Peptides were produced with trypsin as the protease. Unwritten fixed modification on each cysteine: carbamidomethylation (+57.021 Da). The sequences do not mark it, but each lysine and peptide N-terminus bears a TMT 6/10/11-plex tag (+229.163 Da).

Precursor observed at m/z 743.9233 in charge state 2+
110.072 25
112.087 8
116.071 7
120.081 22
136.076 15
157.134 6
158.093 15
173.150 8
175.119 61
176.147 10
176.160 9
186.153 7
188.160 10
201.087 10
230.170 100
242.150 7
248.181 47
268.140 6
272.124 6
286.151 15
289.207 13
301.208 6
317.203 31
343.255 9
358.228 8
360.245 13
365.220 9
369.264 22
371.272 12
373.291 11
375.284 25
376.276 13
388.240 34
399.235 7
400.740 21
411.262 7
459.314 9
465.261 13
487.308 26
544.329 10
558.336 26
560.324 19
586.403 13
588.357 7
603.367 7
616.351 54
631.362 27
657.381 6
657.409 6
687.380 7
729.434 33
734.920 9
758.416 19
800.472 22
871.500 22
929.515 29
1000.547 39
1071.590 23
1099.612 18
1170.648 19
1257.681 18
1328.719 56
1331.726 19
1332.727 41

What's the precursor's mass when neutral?
M = (m/z − 1.00728) × 2 = 1485.832 Da.

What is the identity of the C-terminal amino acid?
Arginine, symbol R.

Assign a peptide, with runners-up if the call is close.
SAVEIAEAALQR (prob. 99%)

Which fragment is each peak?
Imm-R-NH3 112.087, y1-NH3 158.093, y1 175.119, internal-AE 201.087, intact tag 230.170, internal-LQ 242.150, internal-AEA 272.124, y2-NH3 286.151, a1 289.207, b1 317.203, a2 360.245, b2 388.240, y3-NH3 399.235, a3 459.314, b3 487.308, y5 558.336, a4 588.357, b4 616.351, y6 687.380, b5 729.434, precursor-H2O++ 734.920, y7 758.416, b6 800.472, y8 871.500, b7 929.515, b8 1000.547, b9 1071.590, y10 1099.612, y11 1170.648

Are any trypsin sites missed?
None present.

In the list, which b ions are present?
b1, b2, b3, b4, b5, b6, b7, b8 and b9.

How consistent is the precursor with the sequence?
Computed m/z 743.9250, giving -2.3 ppm error.